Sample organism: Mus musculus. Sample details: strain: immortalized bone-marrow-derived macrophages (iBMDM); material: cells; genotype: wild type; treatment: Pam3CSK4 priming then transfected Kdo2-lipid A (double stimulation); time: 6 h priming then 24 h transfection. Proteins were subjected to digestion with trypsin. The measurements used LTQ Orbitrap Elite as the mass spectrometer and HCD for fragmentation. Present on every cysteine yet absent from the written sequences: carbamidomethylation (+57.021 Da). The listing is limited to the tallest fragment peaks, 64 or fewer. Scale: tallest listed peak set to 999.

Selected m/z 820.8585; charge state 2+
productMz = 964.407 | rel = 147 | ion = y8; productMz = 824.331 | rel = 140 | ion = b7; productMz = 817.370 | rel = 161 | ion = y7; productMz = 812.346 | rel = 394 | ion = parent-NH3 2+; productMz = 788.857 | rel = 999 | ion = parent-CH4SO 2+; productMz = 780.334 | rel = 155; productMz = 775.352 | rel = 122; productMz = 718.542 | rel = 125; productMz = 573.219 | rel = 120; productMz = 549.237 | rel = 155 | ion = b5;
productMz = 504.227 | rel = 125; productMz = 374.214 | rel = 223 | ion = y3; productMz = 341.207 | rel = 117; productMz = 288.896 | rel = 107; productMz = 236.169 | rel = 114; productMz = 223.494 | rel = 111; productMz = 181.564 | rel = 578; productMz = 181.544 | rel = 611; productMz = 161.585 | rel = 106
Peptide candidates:
- [Gln->pyro-Glu]-QSVNHQM[Oxidation]AQEDAQR (0.90)
Modified residues: cyclisation to pyroglutamate on the N-terminus and oxidation on M7
Precursor error: +1.0 ppm
Explained intensity: 48%
Bond coverage: 4 of 13
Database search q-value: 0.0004
Protein: Annexin A7 (Anxa7, Q07076)
Position in protein: 310-323
Protein's organism: Mus musculus
Observed mass: 1639.702 Da
Stretches of unproven order: Q1-H5, A8-D11, A12-R14